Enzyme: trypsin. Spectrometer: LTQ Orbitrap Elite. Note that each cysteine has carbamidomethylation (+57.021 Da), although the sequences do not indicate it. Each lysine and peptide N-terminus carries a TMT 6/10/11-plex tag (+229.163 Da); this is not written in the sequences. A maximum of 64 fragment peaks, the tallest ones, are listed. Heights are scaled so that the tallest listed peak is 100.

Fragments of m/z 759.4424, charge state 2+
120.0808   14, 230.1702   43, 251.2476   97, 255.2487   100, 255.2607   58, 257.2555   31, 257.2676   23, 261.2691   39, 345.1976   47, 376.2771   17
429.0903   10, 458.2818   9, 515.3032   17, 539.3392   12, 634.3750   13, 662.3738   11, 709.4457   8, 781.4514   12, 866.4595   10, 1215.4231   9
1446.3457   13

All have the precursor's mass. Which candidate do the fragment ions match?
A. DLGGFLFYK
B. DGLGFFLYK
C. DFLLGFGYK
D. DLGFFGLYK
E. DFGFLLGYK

Candidate D, DLGFFGLYK. A count of matched b and y ions gives 5 for A, 5 for B, 3 for C, 8 for D and 4 for E.

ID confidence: 99%
Peak labels: immonium F (120.0808); tag ion (230.1702); b1 (345.1976); y1 (376.2771); b2 (458.2818); b3 (515.3032); y2 (539.3392); a4 (634.3750); b4 (662.3738); y4 (709.4457); b6 (866.4595)